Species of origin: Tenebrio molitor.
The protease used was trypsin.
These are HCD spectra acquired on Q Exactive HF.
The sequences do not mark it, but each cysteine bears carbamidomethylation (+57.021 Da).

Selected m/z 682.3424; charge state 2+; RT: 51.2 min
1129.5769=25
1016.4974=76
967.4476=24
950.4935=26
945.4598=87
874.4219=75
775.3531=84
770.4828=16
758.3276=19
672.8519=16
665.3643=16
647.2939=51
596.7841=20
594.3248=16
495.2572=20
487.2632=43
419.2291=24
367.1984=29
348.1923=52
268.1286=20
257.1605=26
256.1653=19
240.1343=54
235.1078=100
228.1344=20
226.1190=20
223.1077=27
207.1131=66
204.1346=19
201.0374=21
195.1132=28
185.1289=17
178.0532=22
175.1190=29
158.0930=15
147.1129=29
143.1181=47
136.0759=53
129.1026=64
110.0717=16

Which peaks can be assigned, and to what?
175.1190 y1; 487.2632 y4; 647.2939 y5; 775.3531 y6; 874.4219 y7; 945.4598 y8; 1016.4974 y9; 1129.5769 y10; 235.1078 b2; 348.1923 b3; 419.2291 b4; 158.0930 y1-NH3; 758.3276 y6-NH3; 207.1131 a2; 185.1289 internal LA; 228.1344 internal VQ; 256.1653 internal LAA; 136.0759 immonium Y

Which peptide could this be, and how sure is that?
AYLAAVQCPTNR
Estimated probability: 99%